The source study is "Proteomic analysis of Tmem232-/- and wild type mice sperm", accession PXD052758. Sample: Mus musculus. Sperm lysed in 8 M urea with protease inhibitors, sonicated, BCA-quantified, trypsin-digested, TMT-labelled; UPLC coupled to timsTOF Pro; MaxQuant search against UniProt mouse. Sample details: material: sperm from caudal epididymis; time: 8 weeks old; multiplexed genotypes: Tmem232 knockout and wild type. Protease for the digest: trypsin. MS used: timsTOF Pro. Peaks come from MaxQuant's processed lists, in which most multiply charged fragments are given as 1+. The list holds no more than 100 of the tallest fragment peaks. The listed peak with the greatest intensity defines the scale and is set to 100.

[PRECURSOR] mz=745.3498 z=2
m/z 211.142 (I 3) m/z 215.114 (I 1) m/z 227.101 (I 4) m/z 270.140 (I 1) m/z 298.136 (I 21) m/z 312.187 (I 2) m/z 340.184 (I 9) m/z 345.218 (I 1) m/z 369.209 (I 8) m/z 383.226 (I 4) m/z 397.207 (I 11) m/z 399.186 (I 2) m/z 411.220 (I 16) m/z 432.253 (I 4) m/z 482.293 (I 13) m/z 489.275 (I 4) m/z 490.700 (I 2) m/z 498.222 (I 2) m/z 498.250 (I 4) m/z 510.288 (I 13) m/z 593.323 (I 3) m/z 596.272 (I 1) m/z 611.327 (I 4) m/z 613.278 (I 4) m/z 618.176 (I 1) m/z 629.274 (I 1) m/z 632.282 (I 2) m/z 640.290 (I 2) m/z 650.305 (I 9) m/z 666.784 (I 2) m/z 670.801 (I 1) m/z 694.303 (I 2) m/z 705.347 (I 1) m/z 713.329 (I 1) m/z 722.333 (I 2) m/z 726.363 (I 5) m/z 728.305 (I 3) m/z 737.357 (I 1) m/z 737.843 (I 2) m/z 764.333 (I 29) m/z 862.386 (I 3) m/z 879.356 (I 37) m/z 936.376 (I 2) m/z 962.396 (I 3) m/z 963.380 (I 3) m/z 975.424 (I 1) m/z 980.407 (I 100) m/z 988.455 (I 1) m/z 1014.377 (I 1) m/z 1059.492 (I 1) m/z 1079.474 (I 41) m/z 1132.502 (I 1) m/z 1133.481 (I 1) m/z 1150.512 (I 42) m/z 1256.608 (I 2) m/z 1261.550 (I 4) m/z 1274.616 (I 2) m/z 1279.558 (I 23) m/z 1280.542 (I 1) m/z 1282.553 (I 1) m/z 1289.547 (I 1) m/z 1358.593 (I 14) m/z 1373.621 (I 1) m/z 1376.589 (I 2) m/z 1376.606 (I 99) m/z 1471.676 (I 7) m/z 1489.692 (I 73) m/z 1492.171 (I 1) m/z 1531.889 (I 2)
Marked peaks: [(980.407, "y9"), (1376.606, "y13"), (1489.692, "prec"), (1150.512, "y11"), (1079.474, "y10"), (879.356, "y8"), (764.333, "y7"), (1279.558, "y12"), (298.136, "internal-PEA"), (411.220, "b4"), (1358.593, "y13-18"), (482.293, "a5"), (510.288, "b5"), (397.207, "internal-PEAV"), (340.184, "b3"), (726.363, "b7"), (227.101, "internal-PE"), (489.275, "y5"), (611.327, "b6"), (383.226, "a4"), (613.278, "internal-PEAVTD"), (432.253, "y4"), (1261.550, "y12-18"), (498.250, "internal-PEAVT"), (211.142, "b2"), (962.396, "y9-18"), (963.380, "y9-17"), (593.323, "b6-18"), (640.290, "y12(2+)"), (312.187, "a3"), (490.700, "y9(2+)"), (632.282, "y6-17"), (345.218, "y3"), (1132.502, "y11-18"), (1133.481, "y11-17"), (215.114, "y2-17")]
Proposed peptide: LPEAVTDDC(cam)GSLGR
Assignment confidence: almost certain, 99%
Alternative assignments: none
Modifications: carbamidomethylation on C9; Molecular formula: C60H100N18O24S; Matched intensity: 89%; From protein: Prominin-2 (Prom2, Q3UUY6); Residues: 22-35; Protein's organism: Mus musculus; Measured neutral mass: 1488.685 Da; Termini: one end was not made by the enzyme